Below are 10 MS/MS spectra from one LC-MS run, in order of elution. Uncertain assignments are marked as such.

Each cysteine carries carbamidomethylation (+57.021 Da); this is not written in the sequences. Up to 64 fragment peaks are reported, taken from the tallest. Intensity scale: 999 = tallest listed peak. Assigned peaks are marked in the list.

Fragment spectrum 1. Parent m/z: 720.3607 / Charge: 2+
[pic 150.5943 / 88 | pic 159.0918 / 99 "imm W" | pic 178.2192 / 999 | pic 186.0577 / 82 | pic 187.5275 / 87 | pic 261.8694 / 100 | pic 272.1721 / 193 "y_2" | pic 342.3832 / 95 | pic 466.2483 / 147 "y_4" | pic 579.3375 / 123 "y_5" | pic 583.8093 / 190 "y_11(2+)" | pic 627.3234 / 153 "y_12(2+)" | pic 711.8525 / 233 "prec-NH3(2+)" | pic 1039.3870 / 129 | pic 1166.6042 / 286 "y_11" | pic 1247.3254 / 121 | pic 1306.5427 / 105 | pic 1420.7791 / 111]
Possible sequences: {"WSSGGSGK(gg)LGHPR": 0.90}
Intensity explained: 43%
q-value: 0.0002
Measured neutral mass: 1438.707 Da

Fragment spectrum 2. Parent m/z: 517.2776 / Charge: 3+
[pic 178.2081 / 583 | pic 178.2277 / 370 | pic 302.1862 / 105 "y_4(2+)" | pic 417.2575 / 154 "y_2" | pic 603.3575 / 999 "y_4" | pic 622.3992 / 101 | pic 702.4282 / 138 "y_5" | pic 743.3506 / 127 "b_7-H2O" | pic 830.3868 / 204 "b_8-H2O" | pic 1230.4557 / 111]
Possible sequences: {"KDVETTSSVSVK(gg)R": 0.90}
Intensity explained: 60%
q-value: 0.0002
Measured neutral mass: 1548.811 Da

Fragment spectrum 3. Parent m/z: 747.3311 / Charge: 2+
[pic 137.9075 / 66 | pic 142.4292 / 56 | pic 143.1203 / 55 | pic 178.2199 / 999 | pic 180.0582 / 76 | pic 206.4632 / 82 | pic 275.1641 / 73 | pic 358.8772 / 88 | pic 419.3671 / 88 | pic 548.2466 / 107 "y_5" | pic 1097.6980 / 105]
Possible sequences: {"K(gg)TCMDPVPSCGK": 0.60}
Measured neutral mass: 1492.648 Da

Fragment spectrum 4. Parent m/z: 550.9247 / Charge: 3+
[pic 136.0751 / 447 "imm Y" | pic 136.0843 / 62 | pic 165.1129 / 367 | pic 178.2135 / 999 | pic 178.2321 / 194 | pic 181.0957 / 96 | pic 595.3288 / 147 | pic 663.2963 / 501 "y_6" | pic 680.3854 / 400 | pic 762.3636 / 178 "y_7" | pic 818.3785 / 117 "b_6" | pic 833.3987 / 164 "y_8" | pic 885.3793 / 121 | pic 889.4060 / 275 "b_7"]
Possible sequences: {"DK(gg)YEPAAVSEQGDK": 0.60}
Measured neutral mass: 1649.752 Da

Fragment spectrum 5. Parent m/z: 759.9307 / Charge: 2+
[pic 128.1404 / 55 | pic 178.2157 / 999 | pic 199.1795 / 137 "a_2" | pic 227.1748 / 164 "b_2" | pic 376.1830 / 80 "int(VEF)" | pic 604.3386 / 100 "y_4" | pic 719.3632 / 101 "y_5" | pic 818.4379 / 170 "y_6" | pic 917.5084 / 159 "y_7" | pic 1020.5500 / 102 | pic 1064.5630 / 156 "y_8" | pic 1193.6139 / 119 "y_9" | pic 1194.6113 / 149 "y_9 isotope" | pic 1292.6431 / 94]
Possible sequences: {"ILVEFVVDSQK(gg)K": 0.95}
Intensity explained: 52%
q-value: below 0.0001
Measured neutral mass: 1517.847 Da

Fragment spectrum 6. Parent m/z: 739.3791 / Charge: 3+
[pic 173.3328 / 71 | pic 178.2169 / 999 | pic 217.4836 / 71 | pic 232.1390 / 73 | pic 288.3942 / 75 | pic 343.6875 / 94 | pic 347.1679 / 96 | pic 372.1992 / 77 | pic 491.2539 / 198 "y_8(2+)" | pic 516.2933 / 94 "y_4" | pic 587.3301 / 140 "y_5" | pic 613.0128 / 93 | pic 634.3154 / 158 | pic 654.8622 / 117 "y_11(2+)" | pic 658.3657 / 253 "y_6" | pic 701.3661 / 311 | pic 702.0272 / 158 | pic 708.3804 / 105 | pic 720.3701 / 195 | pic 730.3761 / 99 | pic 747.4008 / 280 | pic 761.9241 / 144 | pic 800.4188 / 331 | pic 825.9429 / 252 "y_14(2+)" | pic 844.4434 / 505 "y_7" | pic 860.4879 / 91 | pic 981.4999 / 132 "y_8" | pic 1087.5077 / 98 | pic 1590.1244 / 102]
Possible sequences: {"(pyro)-QPDK(gg)ENVTLLHWAAINNR": 0.90}
Intensity explained: 31%
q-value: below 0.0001
Measured neutral mass: 2215.115 Da

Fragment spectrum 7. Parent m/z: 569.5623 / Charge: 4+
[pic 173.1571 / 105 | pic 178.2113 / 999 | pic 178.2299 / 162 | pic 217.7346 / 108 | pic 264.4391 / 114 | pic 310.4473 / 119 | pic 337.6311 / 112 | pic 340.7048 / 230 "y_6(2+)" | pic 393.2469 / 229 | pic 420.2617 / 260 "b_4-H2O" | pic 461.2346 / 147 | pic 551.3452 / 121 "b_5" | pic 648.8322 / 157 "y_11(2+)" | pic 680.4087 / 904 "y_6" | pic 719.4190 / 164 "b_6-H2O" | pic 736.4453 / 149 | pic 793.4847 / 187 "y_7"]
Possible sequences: {"QPVILWK(gg)EMDQLPVHSIK": 0.60}
Measured neutral mass: 2274.220 Da

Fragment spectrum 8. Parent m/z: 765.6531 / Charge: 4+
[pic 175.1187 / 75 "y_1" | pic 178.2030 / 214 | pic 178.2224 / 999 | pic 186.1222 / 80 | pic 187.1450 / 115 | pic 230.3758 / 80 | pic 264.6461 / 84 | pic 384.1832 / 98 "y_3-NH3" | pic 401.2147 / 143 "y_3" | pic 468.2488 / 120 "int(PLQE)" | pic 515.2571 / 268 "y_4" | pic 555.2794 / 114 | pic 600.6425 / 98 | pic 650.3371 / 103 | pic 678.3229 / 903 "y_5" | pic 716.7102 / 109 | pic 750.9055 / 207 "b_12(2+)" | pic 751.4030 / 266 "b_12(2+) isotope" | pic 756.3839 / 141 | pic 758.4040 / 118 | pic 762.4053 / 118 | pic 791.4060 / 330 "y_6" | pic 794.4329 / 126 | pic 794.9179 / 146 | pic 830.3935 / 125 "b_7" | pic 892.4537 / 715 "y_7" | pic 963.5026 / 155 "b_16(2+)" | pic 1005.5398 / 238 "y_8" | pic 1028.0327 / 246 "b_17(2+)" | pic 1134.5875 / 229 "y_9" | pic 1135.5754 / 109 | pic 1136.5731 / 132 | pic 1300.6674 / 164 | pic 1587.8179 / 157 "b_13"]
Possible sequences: {"KIEQDTDTK(gg)ITISPLQELTLYNPER": 0.75, "K(gg)IEQDTDTKITISPLQELTLYNPER": 0.15}
The fragments leave the site open.
Measured neutral mass: 3058.583 Da

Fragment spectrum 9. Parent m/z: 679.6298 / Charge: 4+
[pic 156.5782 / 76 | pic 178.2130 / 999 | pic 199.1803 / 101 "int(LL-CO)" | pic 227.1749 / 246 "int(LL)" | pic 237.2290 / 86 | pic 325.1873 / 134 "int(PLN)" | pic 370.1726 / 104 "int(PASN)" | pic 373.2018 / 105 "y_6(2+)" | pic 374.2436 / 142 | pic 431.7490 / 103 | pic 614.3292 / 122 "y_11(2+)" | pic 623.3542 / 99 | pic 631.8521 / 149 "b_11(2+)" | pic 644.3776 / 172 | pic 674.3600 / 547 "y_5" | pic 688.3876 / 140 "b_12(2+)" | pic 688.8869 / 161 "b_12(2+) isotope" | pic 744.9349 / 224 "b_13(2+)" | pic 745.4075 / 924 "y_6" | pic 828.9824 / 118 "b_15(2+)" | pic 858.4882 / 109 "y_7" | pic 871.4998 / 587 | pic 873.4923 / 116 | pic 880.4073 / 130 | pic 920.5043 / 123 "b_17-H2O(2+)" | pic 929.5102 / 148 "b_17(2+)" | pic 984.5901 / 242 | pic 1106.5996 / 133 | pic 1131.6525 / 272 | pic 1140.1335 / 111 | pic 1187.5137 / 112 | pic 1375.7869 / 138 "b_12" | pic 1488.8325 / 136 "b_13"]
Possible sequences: {"IPLNPYLNLHSLLPASNLAGK(gg)EAR": 0.90}
Intensity explained: 52%
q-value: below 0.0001
Measured neutral mass: 2714.490 Da

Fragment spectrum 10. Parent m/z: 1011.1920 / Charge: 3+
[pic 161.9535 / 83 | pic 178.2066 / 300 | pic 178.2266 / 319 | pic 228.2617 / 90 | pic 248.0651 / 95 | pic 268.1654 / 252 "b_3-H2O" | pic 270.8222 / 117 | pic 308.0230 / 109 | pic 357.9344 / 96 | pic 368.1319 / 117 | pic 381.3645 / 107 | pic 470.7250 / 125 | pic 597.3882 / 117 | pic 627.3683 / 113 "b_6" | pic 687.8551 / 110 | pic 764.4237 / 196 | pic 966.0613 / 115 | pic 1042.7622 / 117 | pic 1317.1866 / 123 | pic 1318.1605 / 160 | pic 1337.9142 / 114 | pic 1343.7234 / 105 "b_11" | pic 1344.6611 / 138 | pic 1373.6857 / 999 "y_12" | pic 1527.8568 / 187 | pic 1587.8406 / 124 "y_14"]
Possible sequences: {"ATILDLSCNK(gg)LTTLPSDFCGLTHLVK": 0.60}
Measured neutral mass: 3030.554 Da

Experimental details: The sample material stems from Homo sapiens. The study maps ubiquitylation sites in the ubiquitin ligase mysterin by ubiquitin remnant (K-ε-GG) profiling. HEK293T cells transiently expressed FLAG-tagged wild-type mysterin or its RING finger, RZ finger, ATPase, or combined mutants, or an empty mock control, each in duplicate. The sample: strain: HEK293T; material: cells; genotype: mysterin ATPase mutant (K2426A/K2775A) overexpression; extract: K-ε-GG ubiquitin remnant peptide enrichment. The digestion used trypsin. MS2 spectra: HCD, acquired on Orbitrap Fusion Lumos.